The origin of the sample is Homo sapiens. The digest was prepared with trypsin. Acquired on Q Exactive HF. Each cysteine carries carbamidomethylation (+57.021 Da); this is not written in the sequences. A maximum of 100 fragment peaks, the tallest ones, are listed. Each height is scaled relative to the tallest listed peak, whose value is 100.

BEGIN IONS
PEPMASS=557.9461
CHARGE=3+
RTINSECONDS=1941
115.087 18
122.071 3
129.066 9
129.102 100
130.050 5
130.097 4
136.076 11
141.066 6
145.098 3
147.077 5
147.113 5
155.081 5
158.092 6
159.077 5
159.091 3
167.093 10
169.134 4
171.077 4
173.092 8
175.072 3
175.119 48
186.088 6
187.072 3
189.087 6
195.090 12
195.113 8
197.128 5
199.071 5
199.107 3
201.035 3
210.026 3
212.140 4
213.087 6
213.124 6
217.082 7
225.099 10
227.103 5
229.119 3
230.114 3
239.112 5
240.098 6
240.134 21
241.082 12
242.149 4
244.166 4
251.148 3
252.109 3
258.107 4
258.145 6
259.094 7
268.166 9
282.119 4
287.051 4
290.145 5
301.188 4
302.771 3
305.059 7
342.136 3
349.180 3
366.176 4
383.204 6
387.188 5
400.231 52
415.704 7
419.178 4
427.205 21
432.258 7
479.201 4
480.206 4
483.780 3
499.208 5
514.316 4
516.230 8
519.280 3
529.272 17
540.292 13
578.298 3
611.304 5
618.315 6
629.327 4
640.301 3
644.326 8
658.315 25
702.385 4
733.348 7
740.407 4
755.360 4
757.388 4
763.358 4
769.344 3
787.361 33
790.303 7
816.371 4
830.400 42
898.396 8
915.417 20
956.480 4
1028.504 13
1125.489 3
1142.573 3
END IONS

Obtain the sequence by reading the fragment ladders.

Neutral mass 1670.816 Da (precursor m/z 557.9461, 3+).

y ions, from the C-terminus, starting at water plus a proton (19.018):
y1 175.119: +156.101 = R
y3 400.231: +225.112 = a gap consistent with P + Q
y4 529.272: +129.041 = E
y5 658.315: +129.043 = E
y6 787.361: +129.046 = E
y7 915.417: +128.056 = Q
y8 1028.504: +113.087 = L/I
Whole peptide (MH+) minus the last y ion: 643.32 = a gap (residues unknown)

b series read N-terminus first; origin at a proton (1.007):
b2 258.145: +257.138 = a gap consistent with E + K, or R + T
b3 387.188: +129.043 = E
b4 516.230: +129.042 = E
b5 644.326: +128.096 = K

Together the steps give {257.138}EEKLQEEE{225.112}R, with each open stretch written as its mass. L = Leu or Ile.

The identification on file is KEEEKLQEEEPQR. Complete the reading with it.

- KE: calculated 257.138, observed 257.138
- PQ: calculated 225.111, observed 225.112
The peptide's calculated mass is 1670.811 Da.

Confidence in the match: very high
Assignments: 400.231 = y3; 175.119 = y1; 787.361 = y6; 658.315 = y5; 240.134 = b2-H2O; 915.417 = y7; 529.272 = y4; 1028.504 = y8; 644.326 = b5; 898.396 = y7-NH3; 516.230 = b4; 158.092 = y1-NH3; 383.204 = y3-NH3; 258.145 = b2; 387.188 = b3; 499.208 = b4-NH3; 763.358 = y12-H2O²⁺; 640.301 = y5-H2O; 769.344 = y6-H2O